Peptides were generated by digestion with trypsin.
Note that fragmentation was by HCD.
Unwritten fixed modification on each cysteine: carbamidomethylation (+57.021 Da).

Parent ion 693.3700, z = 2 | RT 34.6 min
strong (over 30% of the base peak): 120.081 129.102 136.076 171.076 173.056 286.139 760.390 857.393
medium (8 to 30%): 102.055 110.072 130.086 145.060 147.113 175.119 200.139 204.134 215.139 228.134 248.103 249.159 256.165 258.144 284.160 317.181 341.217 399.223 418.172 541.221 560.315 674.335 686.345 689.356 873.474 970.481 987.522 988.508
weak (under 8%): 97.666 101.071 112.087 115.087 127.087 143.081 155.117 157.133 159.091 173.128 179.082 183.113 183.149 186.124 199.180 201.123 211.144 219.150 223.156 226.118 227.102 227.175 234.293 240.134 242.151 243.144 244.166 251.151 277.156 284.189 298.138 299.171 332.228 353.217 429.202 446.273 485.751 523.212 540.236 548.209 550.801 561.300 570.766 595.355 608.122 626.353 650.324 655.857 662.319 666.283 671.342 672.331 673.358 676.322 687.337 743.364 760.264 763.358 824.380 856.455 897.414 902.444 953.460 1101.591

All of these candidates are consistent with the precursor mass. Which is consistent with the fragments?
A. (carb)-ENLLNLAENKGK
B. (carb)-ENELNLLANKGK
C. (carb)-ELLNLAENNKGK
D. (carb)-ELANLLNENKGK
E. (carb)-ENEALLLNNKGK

Choose C, (carb)-ELLNLAENNKGK. The counts of b and y ions that match are 6 for A, 5 for B, 14 for C, 8 for D and 6 for E.

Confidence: 0.99
Fragment annotation: 173.056 -> b1, 286.139 -> b2, 129.102 -> y1-18, 760.390 -> y7, 987.522 -> y9, 102.055 -> immonium E, 145.060 -> a1, 147.113 -> y1, 204.134 -> y2, 258.144 -> a2, 560.315 -> y5, 689.356 -> y6, 130.086 -> y1-17, 341.217 -> internal-LLN, 399.223 -> b3, 873.474 -> y8, 743.364 -> y7-17, 332.228 -> y3, 626.353 -> b5, 186.124 -> y2-18, 856.455 -> y8-17, 672.331 -> y6-17, 671.342 -> y6-18, 299.171 -> internal-NLA, 485.751 -> y9-17(2+), 446.273 -> y4, 550.801 -> y10(2+)